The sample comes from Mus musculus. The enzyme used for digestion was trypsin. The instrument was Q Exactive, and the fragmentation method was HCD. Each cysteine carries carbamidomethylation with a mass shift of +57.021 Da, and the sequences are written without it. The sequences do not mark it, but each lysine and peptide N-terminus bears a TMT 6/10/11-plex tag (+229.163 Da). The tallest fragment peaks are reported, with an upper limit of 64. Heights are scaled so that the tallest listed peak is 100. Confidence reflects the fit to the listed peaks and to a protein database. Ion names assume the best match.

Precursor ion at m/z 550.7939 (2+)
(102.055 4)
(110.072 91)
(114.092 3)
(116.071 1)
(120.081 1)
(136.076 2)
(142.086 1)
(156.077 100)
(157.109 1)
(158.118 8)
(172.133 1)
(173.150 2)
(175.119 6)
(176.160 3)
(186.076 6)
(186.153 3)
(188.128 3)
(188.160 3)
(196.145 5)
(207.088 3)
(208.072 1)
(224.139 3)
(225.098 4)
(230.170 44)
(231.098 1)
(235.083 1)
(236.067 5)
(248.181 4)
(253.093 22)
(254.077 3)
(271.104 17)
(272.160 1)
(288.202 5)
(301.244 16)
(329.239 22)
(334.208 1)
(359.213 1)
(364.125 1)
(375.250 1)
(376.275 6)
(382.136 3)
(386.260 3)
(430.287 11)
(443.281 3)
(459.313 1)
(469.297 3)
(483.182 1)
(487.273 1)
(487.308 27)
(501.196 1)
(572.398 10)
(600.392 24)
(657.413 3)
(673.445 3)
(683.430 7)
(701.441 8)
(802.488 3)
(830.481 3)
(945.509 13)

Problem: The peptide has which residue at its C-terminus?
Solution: Histidine [H].

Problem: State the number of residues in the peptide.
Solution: 8 residues in total.

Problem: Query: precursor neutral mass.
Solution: Computed: 1099.573 Da. Method: (m/z − 1.00728) × 2.

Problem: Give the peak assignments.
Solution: 102.055 -> imm. E | 110.072 -> imm. H | 156.077 -> y(1) | 230.170 -> tag ion | 231.098 -> internal-TE | 253.093 -> y(2)-H2O | 271.104 -> y(2) | 272.160 -> internal-TGL | 301.244 -> a(1) | 329.239 -> b(1) | 382.136 -> y(3)-H2O | 430.287 -> b(2) | 459.313 -> a(3) | 469.297 -> b(3)-H2O | 483.182 -> y(4)-H2O | 487.308 -> b(3) | 501.196 -> y(4) | 572.398 -> a(4) | 600.392 -> b(4) | 673.445 -> a(5) | 683.430 -> b(5)-H2O | 701.441 -> b(5) | 802.488 -> a(6) | 830.481 -> b(6) | 945.509 -> b(7)

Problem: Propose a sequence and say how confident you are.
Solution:
- VTGLTEDH, near certain

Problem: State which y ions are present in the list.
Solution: y1, y2 and y4.

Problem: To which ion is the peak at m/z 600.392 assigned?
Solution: That peak, m/z 600.392, is b(4): the first 4 residues (VTGL), charge 1+.

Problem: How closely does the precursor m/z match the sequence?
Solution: The m/z should be 550.7929 in theory, so the error is +1.8 ppm.